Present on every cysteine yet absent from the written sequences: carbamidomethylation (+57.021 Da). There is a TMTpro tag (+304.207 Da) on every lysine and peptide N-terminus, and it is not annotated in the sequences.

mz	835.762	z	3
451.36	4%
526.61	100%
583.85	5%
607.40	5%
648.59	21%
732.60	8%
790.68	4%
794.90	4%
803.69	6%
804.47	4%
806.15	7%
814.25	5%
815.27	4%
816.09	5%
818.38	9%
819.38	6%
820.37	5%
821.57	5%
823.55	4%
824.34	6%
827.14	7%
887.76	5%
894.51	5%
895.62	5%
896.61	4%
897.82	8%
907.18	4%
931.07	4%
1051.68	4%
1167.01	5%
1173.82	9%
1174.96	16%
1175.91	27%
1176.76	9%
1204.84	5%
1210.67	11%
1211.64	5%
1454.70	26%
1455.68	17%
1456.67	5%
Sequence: NNCPFSADEN[Deamidated]YRPLAK
How sure: 0.90
Modified residues: deamidation on N10 | Matched intensity: 52% | Backbone bonds with an ion: 5 of 15 | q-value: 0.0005 | Taxon: Homo sapiens | Precursor neutral mass: 2504.264 Da | Order not fixed by the main ion series: N1-C3, P4-D8, E9-N10, Y11-R12, P13-A15
Peaks accounted for: 451.36 = y1 | 732.60 = y4 | 1051.68 = y6 | 526.61 = y6^2+ | 648.59 = y8^2+ | 907.18 = y13^2+ | 1210.67 = b8 | 1454.70 = b10 | 887.76 = b12^2+ | 1211.64 = b8 iso1 | 1455.68 = b10 iso1

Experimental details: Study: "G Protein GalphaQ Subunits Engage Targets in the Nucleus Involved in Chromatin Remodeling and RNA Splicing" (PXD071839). The specimen is from Homo sapiens. Experimental condition: strain: HEK293A; material: cells; extract: streptavidin pulldown of biotinylated proteins; multiplexed conditions: Galphaq(Q209L)-TurboID, Galphaq(wild type)-TurboID, TurboID-CaaX control. The proteins were cleaved with trypsin. MS/MS on Orbitrap Fusion, fragmentation by CID. The fragment scans are low resolution (about ±0.5 m/z).